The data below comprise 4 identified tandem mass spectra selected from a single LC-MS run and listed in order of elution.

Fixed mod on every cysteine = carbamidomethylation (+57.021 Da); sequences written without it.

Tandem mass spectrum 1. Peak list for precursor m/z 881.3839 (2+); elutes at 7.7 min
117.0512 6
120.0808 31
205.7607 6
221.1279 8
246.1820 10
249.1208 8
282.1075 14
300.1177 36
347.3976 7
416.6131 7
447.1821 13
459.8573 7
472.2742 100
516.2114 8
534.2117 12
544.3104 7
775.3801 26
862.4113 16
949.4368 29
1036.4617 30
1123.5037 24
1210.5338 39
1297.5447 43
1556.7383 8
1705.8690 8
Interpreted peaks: [(246.18, "y2 +VK"), (472.27, "y4 +PE"), (775.38, "y7 +SSE"), (862.41, "y8 +S"), (949.44, "y9 +S"), (1036.46, "y10 +S"), (1123.50, "y11 +S"), (1210.53, "y12 +S"), (300.12, "b3-H2O"), (447.18, "b4-H2O"), (534.21, "b5-H2O"), (221.13, "internal-TF-CO"), (249.12, "internal-TF"), (120.08, "imm. F")]
ID: ESTFSSSSSSSSEPEVK
How sure: 0.99
Elemental formula: C71H112N18O34
Calculated monoisotopic mass: 1760.7588 Da
Explained intensity: 76%

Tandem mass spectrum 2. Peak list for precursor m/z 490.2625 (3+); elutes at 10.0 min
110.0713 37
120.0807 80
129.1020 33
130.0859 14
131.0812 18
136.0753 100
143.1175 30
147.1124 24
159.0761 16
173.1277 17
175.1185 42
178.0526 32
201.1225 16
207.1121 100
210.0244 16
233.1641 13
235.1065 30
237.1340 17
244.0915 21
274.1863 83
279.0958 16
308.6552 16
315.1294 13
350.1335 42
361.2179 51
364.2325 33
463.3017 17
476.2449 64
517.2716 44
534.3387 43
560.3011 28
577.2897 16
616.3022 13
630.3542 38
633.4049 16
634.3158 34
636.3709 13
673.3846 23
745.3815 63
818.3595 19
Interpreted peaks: [(175.12, "y1 +R"), (274.19, "y2 +V"), (361.22, "y3 +S"), (476.24, "y4 +D"), (577.29, "y5 +T"), (634.32, "y6 +G"), (364.23, "b3 +LLH"), (463.30, "b4 +V"), (534.34, "b5 +A"), (633.40, "b6 +V"), (616.30, "y6-H2O"), (308.66, "y6-H2O^2+"), (818.36, "y8-H2O"), (110.07, "imm. H")]
ID: LLHVAVSDGTDSVR
How sure: 0.99
Elemental formula: C62H105N19O22
Calculated monoisotopic mass: 1467.7682 Da
Explained intensity: 36%

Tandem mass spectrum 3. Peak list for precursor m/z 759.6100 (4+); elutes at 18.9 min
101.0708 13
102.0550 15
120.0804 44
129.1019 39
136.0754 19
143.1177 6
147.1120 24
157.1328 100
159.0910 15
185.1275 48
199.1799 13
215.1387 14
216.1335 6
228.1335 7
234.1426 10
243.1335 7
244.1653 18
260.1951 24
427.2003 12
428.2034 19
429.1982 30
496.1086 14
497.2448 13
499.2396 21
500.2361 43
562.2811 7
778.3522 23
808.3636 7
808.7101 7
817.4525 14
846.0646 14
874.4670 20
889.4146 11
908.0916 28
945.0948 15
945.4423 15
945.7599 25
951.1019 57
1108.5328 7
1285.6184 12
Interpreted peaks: [(147.11, "y1 +K"), (234.14, "y2 +S"), (562.28, "y5 +AEQ"), (778.35, "y7 +SE"), (497.24, "y9^2+ +SK"), (808.36, "y21^3+"), (846.06, "y22^3+ +L"), (908.09, "y24^3+ +GE"), (951.10, "y25^3+ +E"), (185.13, "b2 +AL"), (500.24, "b5 +EGE"), (129.10, "y1-H2O"), (216.13, "y2-H2O"), (889.41, "y8-NH3"), (157.13, "a2"), (215.14, "internal-LE-CO"), (243.13, "internal-LE"), (429.20, "internal-LEGE"), (101.07, "imm. Q"), (102.06, "imm. E")]
ID: ALEGELEELRETVEEAEDSKSEAEQSK
How sure: 0.90
Elemental formula: C124H203N33O55
Calculated monoisotopic mass: 3034.4102 Da
Explained intensity: 61%

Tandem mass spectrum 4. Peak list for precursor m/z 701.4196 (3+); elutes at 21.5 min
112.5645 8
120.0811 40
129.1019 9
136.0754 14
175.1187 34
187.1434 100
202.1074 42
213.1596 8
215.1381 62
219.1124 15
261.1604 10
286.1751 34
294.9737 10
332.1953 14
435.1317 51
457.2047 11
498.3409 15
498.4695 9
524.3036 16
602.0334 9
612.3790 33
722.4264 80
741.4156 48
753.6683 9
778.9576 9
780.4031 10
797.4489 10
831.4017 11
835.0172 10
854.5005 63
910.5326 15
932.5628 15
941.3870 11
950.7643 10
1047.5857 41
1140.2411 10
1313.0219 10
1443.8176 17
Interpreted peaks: [(175.12, "y1 +R"), (612.38, "y5"), (797.45, "y7 +NA"), (910.53, "y8 +I"), (1047.59, "y9 +H"), (524.30, "y9^2+"), (1443.82, "y13"), (722.43, "y13^2+"), (778.96, "y14^2+ +L"), (215.14, "b2 +TL"), (286.18, "b3 +A"), (187.14, "a2"), (213.16, "internal-IV"), (219.11, "internal-AF"), (261.16, "internal-FL"), (332.20, "internal-LAF"), (120.08, "imm. F")]
ID: TLAFLLPSIVHINAQPVLR
How sure: 0.99
Elemental formula: C99H164N26O24
Calculated monoisotopic mass: 2101.2412 Da
Explained intensity: 58%

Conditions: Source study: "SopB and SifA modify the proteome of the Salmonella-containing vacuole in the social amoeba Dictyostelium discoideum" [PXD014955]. The study covers Dictyostelium discoideum and Salmonella enterica subsp. enterica serovar Typhimurium str. 14028S. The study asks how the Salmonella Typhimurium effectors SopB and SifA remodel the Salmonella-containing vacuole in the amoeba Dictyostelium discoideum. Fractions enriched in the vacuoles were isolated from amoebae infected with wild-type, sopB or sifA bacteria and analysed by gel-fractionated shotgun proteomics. The sample: fraction: gel slice 3. Proteolytic enzyme: trypsin. Fragmentation was carried out by HCD, with Q Exactive as the instrument.